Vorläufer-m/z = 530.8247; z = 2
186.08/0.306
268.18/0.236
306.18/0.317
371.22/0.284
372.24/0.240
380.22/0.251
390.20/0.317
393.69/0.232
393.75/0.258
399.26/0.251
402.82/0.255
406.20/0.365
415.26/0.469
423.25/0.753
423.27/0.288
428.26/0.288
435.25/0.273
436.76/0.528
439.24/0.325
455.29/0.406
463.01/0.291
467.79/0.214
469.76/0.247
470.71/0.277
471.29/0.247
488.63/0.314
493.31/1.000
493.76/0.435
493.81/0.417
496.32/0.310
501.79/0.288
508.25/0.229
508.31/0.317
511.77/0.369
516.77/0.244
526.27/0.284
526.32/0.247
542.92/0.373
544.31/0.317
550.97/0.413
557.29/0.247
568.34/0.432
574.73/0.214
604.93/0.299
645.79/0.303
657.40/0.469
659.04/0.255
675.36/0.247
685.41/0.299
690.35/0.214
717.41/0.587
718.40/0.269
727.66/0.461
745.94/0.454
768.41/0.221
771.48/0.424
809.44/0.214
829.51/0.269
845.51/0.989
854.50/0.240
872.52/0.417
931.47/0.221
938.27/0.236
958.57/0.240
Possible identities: {"SKKASEKLLG": "99%"}
Formula: C46H85N13O15; Theoretical neutral mass: 1059.6288 Da; Precursor mass error: +5.7 ppm; Cleavages seen: 6 of 9; Residues the ladder does not order: S1-K2, S5-K7
Peak assignments:
y7 717.41
y8 845.51
y8++ 423.25
b4 415.26
b7++ 380.22
b8 872.52
b8++ 436.76
b9++ 493.31
b8-H2O 854.50

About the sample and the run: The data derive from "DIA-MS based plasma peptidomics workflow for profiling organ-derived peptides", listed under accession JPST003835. Taxonomy: Mus musculus. The study builds a DIA-MS peptidomics workflow for mouse plasma, using organ-derived peptides to make empirical spectral libraries. Peptide extracts from plasma and eleven organs were acquired by DDA and DIA, used to build libraries, and then applied to plasma DIA data. Experimental condition: material: muscle; extract: endogenous peptide extract. Undigested sample; no protease applied. Instrument: timsTOF HT.